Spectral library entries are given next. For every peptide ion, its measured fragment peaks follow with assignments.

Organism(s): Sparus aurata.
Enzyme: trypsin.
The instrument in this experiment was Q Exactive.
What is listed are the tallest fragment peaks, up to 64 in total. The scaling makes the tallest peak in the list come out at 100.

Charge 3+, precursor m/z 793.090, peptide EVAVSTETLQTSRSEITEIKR
<peaks>
mz 171.112 ab 4 ion internal VA
mz 175.118 ab 14 ion y1
mz 183.112 ab 10
mz 201.122 ab 40 ion a2
mz 211.107 ab 5 ion b2-H2O
mz 219.079 ab 3
mz 229.117 ab 27 ion b2
mz 241.081 ab 3
mz 244.091 ab 3
mz 249.159 ab 3
mz 254.148 ab 4
mz 258.144 ab 3 ion internal AVS
mz 260.195 ab 11
mz 282.143 ab 15 ion b3-H2O
mz 300.154 ab 42 ion b3
mz 306.143 ab 4
mz 343.159 ab 3
mz 353.216 ab 5
mz 371.190 ab 51
mz 381.212 ab 4 ion b4-H2O
mz 416.296 ab 4 ion y3
mz 419.226 ab 3
mz 421.169 ab 6
mz 423.258 ab 22
mz 468.242 ab 3 ion b5-H2O
mz 472.201 ab 3
mz 489.231 ab 4
mz 494.295 ab 11
mz 506.258 ab 12
mz 516.242 ab 3
mz 534.253 ab 45
mz 565.332 ab 10
mz 619.345 ab 3
mz 647.336 ab 9
mz 658.384 ab 4
mz 660.362 ab 4 ion y11²⁺
mz 678.416 ab 6
mz 719.336 ab 3
mz 719.838 ab 3
mz 724.394 ab 6 ion y12²⁺
mz 728.846 ab 3
mz 737.324 ab 3
mz 737.827 ab 4
mz 759.468 ab 3 ion y6
mz 765.837 ab 3
mz 766.337 ab 3
mz 772.425 ab 3 ion y13-NH3²⁺
mz 780.934 ab 6 ion y13²⁺
mz 831.458 ab 16 ion y14²⁺
mz 895.979 ab 14 ion y15²⁺
mz 900.485 ab 5
mz 946.503 ab 22 ion y16²⁺
mz 963.494 ab 4
mz 963.996 ab 5
mz 969.405 ab 5
mz 981.013 ab 7 ion y17-H2O²⁺
mz 981.512 ab 10 ion y17-NH3²⁺
mz 990.018 ab 100 ion y17²⁺
mz 1013.568 ab 6
mz 1031.043 ab 4 ion y18-NH3²⁺
mz 1039.552 ab 27 ion y18²⁺
mz 1066.566 ab 3 ion y19-NH3²⁺
mz 1075.071 ab 44 ion y19²⁺
mz 1804.918 ab 3
</peaks>
Match probability: 99%

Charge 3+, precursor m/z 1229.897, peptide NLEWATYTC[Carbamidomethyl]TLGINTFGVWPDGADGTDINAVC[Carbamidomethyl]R
<peaks>
mz 270.107 ab 4 ion internal PDG
mz 274.090 ab 4
mz 282.897 ab 6
mz 284.159 ab 4
mz 303.211 ab 5
mz 311.169 ab 5
mz 313.149 ab 4
mz 335.147 ab 18 ion y2
mz 341.142 ab 5 ion internal PDGA
mz 357.174 ab 17 ion b3
mz 366.138 ab 4
mz 368.192 ab 4
mz 420.186 ab 4 ion internal NTFG
mz 434.214 ab 7 ion y3
mz 442.034 ab 4
mz 456.170 ab 8 ion internal PDGAD
mz 505.252 ab 7 ion y4
mz 543.253 ab 9 ion b4
mz 596.226 ab 4
mz 614.291 ab 8 ion b5
mz 619.294 ab 14 ion y5
mz 697.326 ab 7 ion b6-H2O
mz 715.337 ab 5 ion b6
mz 722.313 ab 4 ion y14-NH3²⁺
mz 730.819 ab 19 ion y14²⁺
mz 731.320 ab 25 ion y14²⁺ 13C
mz 732.377 ab 20 ion y6
mz 785.796 ab 5
mz 785.865 ab 5
mz 815.352 ab 4 ion y15-NH3²⁺
mz 823.859 ab 20 ion y15²⁺
mz 847.404 ab 9 ion y7
mz 860.389 ab 7 ion b7-H2O
mz 878.404 ab 4 ion b7
mz 1005.470 ab 36 ion y9
mz 1120.492 ab 16 ion y10
mz 1126.489 ab 4
mz 1191.537 ab 6 ion y11
mz 1204.625 ab 9
mz 1248.554 ab 33 ion y12
mz 1271.333 ab 5
mz 1309.023 ab 6
mz 1362.048 ab 8
mz 1363.579 ab 10 ion y13
mz 1400.048 ab 8
mz 1410.630 ab 4 ion b12
mz 1438.105 ab 5
mz 1438.748 ab 5
mz 1442.625 ab 7 ion y14-H2O
mz 1460.631 ab 100 ion y14
mz 1491.708 ab 4
mz 1501.667 ab 4
mz 1510.120 ab 4
mz 1510.764 ab 4
mz 1518.723 ab 5
mz 1606.747 ab 5
mz 1646.708 ab 23 ion y15
mz 1673.290 ab 4
mz 1705.816 ab 6
mz 1768.063 ab 4
mz 1802.790 ab 10 ion y17
mz 1804.841 ab 8
mz 1903.954 ab 4
mz 1950.851 ab 4
</peaks>
Match probability: 99%

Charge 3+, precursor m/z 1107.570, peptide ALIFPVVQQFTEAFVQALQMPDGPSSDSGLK
<peaks>
mz 228.133 ab 9 ion internal VQ
mz 242.149 ab 7 ion internal LQ
mz 253.190 ab 4
mz 270.107 ab 4 ion internal PDG
mz 298.211 ab 30 ion b3
mz 299.171 ab 5 ion internal VQA
mz 313.185 ab 6 ion internal QAL
mz 404.249 ab 8 ion y4
mz 417.285 ab 5 ion a4
mz 422.238 ab 6
mz 424.255 ab 5 ion internal PVVQ
mz 445.279 ab 11 ion b4
mz 530.248 ab 5 ion y11²⁺
mz 552.313 ab 4 ion internal PVVQQ
mz 606.308 ab 4 ion y6
mz 624.292 ab 5
mz 628.339 ab 14
mz 656.250 ab 6
mz 681.318 ab 21
mz 699.379 ab 4 ion internal PVVQQF
mz 722.893 ab 4
mz 723.388 ab 7
mz 723.871 ab 5
mz 740.468 ab 8 ion b7
mz 741.807 ab 11
mz 790.397 ab 7 ion y8
mz 791.400 ab 9
mz 794.401 ab 9
mz 796.919 ab 5
mz 798.351 ab 6
mz 847.411 ab 41 ion y9
mz 893.473 ab 4
mz 899.894 ab 6
mz 903.422 ab 7
mz 918.415 ab 11
mz 929.472 ab 5
mz 951.451 ab 4
mz 962.435 ab 7 ion y10
mz 1000.507 ab 8
mz 1022.512 ab 9
mz 1023.500 ab 7
mz 1041.480 ab 9 ion y11-H2O
mz 1059.490 ab 100 ion y11
mz 1075.531 ab 5
mz 1121.582 ab 10
mz 1143.652 ab 4 ion b10
mz 1147.572 ab 11
mz 1190.530 ab 31 ion y12
mz 1234.661 ab 4
mz 1238.578 ab 12
mz 1246.642 ab 4
mz 1301.563 ab 13 ion y13-NH3
mz 1318.589 ab 9 ion y13
mz 1325.608 ab 14
mz 1335.708 ab 5
mz 1374.728 ab 4
mz 1422.739 ab 6
mz 1431.671 ab 8 ion y14
mz 1438.693 ab 18 ion y27²⁺
mz 1444.779 ab 10 ion b13
mz 1445.755 ab 11
mz 1502.714 ab 6 ion y15
mz 1537.765 ab 5
mz 1592.830 ab 4
</peaks>
Match probability: 99%

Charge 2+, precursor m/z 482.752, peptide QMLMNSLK
<peaks>
mz 70.065 ab 9
mz 72.081 ab 17
mz 74.060 ab 3
mz 84.045 ab 14 ion imm(Q-NH3)
mz 84.081 ab 16 ion imm(K-NH3)
mz 86.097 ab 100 ion imm(L/I)
mz 87.055 ab 4 ion imm(N)
mz 88.039 ab 6
mz 101.071 ab 8 ion a1
mz 102.055 ab 9
mz 104.053 ab 16 ion imm(M)
mz 110.071 ab 4
mz 120.080 ab 4
mz 129.102 ab 17 ion y1-H2O
mz 130.086 ab 13 ion y1-NH3
mz 136.075 ab 5
mz 147.112 ab 23 ion y1
mz 157.133 ab 4
mz 159.091 ab 2
mz 167.081 ab 19
mz 169.133 ab 5
mz 175.118 ab 4
mz 183.112 ab 6 ion internal SL-H2O
mz 184.107 ab 7
mz 185.055 ab 6
mz 197.127 ab 4
mz 199.179 ab 2
mz 201.122 ab 5 ion internal SL
mz 202.081 ab 2 ion internal NS
mz 203.065 ab 4
mz 214.100 ab 6
mz 215.084 ab 3
mz 215.138 ab 4
mz 216.097 ab 2
mz 217.136 ab 5 ion internal ML-CO
mz 231.060 ab 4
mz 232.110 ab 4 ion a2
mz 242.094 ab 5 ion b2-H2O
mz 243.078 ab 2 ion b2-NH3
mz 243.133 ab 2
mz 244.091 ab 2
mz 245.075 ab 3
mz 245.131 ab 2 ion internal ML
mz 246.089 ab 3 ion internal MN
mz 246.180 ab 3
mz 260.195 ab 5 ion y2
mz 261.154 ab 3
mz 333.120 ab 2 ion internal MNS
mz 347.227 ab 5 ion y3
mz 355.178 ab 2 ion b3-H2O
mz 356.161 ab 3 ion b3-NH3
mz 375.131 ab 2
mz 388.216 ab 3
mz 444.242 ab 2 ion y4-NH3
mz 461.269 ab 9 ion y4
mz 473.743 ab 12 ion prec-H2O²⁺
mz 592.309 ab 12 ion y5
mz 600.259 ab 2 ion b5-H2O
mz 602.328 ab 2
mz 620.303 ab 4
mz 669.280 ab 2
mz 687.291 ab 4 ion b6-H2O
mz 705.392 ab 8 ion y6
mz 733.387 ab 2
</peaks>
Match probability: 99%

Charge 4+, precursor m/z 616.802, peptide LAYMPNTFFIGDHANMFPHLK
<peaks>
mz 171.111 ab 15 ion internal IG
mz 173.127 ab 24
mz 175.118 ab 36
mz 183.111 ab 14
mz 183.148 ab 13
mz 185.127 ab 62 ion b2
mz 185.163 ab 17
mz 187.142 ab 13
mz 197.127 ab 16
mz 199.179 ab 19
mz 201.122 ab 44
mz 207.111 ab 25 ion internal AY-CO
mz 207.122 ab 26 ion internal PH-CO
mz 212.101 ab 53 ion internal PN
mz 215.137 ab 13
mz 216.096 ab 13 ion internal NT
mz 219.111 ab 52
mz 221.127 ab 15 ion internal TF-CO
mz 227.173 ab 15
mz 229.117 ab 23
mz 233.163 ab 44
mz 235.106 ab 22 ion internal AY
mz 235.117 ab 37 ion internal PH
mz 242.148 ab 13
mz 244.164 ab 26
mz 249.121 ab 15 ion internal TF
mz 251.148 ab 24 ion internal HL
mz 260.195 ab 29 ion y2
mz 267.114 ab 36
mz 267.146 ab 20
mz 295.138 ab 48 ion internal PNT-H2O
mz 309.159 ab 13
mz 310.112 ab 15 ion internal GDH
mz 313.148 ab 42 ion internal PNT
mz 348.188 ab 74 ion b3
mz 397.253 ab 24 ion y3
mz 451.235 ab 15 ion a4
mz 479.229 ab 16 ion b4
mz 494.304 ab 100 ion y4
mz 504.208 ab 12
mz 547.780 ab 20 ion y9²⁺
mz 560.751 ab 18
mz 624.797 ab 12 ion y11-H2O²⁺
mz 633.800 ab 49 ion y11²⁺
mz 641.373 ab 19 ion y5
mz 656.652 ab 22
mz 690.343 ab 54 ion y12²⁺
mz 708.365 ab 15
mz 756.225 ab 18
mz 763.876 ab 64 ion y13²⁺
mz 772.411 ab 12 ion y6
mz 773.359 ab 16 ion b20³⁺
mz 791.373 ab 13 ion b7
mz 804.384 ab 17
mz 837.912 ab 19
mz 886.377 ab 22
mz 886.456 ab 27 ion y7
mz 957.488 ab 34 ion y8
mz 984.975 ab 15 ion y17-NH3²⁺
mz 993.487 ab 12 ion y17²⁺
mz 1033.448 ab 27
mz 1053.336 ab 12
mz 1094.548 ab 16 ion y9
mz 1266.599 ab 34 ion y11
</peaks>
Match probability: 99%